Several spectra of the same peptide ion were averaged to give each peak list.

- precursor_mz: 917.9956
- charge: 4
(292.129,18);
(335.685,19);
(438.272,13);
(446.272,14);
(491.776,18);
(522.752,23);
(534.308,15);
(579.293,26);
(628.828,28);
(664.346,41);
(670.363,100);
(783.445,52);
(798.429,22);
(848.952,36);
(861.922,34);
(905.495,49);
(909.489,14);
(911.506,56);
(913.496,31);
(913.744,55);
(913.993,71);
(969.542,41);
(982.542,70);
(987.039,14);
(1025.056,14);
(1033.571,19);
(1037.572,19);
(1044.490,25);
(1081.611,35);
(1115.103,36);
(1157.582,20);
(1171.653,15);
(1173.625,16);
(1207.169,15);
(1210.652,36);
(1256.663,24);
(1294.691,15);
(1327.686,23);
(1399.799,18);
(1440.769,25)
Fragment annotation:
* 292.13 = int. YQ
* 335.69 = y6++
* 446.27 = y4+
* 491.78 = y9++
* 522.75 = b9++
* 579.29 = b10++
* 628.83 = b11++
* 664.35 = b12++
* 670.36 = y6+
* 783.45 = y7+
* 798.43 = y15++
* 848.95 = y16++
* 905.50 = y17++
* 911.51 = y8+
* 913.50 = parent-H2O++++
* 913.74 = parent-NH3++++
* 913.99 = parent-NH3++++ M+1
* 969.54 = y18++
* 982.54 = y9+
* 987.04 = b17++
* 1025.06 = y19-NH3++
* 1033.57 = y19++
* 1037.57 = b18++
* 1044.49 = b9+
* 1081.61 = y10+
* 1115.10 = y20++
* 1157.58 = b10+
* 1171.65 = y21++
* 1173.63 = b21++
* 1207.17 = y22++
* 1210.65 = y11+
* 1294.69 = b23++
* 1327.69 = b12+
* 1440.77 = b13+
Leading candidate: ESTQNKLNEIVAIYQKLTGNTLEVAQLHSTLGR (very strong)
PTMs: none
Calculated monoisotopic mass: 3667.9533 Da
Bond coverage: 18 of 32
Taxon: Escherichia coli
Residues the ladder does not order: E1-E9, G19-T21, H28-S29, T30-R33

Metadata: The biological source of the sample is Escherichia coli. Note that fragmentation was by HCD.